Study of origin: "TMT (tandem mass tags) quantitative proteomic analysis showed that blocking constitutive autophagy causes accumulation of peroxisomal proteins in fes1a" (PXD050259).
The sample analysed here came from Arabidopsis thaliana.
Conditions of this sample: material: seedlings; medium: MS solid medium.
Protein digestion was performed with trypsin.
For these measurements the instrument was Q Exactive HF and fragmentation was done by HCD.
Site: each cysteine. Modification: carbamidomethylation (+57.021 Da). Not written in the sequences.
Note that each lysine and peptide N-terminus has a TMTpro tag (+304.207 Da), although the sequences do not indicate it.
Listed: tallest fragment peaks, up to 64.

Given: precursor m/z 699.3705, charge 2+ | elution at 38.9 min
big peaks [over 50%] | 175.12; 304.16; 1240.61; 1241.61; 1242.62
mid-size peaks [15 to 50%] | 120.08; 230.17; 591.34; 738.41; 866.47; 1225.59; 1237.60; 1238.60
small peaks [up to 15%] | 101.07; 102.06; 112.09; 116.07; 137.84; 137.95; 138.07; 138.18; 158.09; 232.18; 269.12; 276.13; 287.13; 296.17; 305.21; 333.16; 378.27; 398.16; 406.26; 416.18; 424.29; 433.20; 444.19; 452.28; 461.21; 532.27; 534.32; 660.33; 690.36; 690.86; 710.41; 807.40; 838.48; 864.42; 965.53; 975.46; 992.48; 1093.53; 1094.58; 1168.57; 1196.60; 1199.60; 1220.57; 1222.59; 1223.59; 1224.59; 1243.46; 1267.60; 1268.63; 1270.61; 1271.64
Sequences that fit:
1. TQGFQVEER | 99%
Modifications: only the fixed ones | Molecular formula: C54[13C]7H97N15[15N]2O20 | Calculated mass: 1396.7271 Da | Error: -0.5 ppm | Intensity explained: 41% | Precursor neutral mass: 1396.726 Da
Explained peaks: imm(Q) 101.07, imm(E) 102.06, imm(R-NH3) 112.09, imm(F) 120.08, y1-NH3 158.09, y1 175.12, y2-NH3 287.13, y2 304.16, whole tag 305.21, int(QGF) 333.16, a1 378.27, b1 406.26, y3-NH3 416.18, y3 433.20, int(QGFQ) 461.21, y4 532.27, b2 534.32, b3 591.34, y5 660.33, precursor-H2O(2+) 690.36, precursor-NH3(2+) 690.86, a4 710.41, b4 738.41, y6 807.40, a5 838.48, y7 864.42, b5 866.47, b6 965.53, y8 992.48, b7 1094.58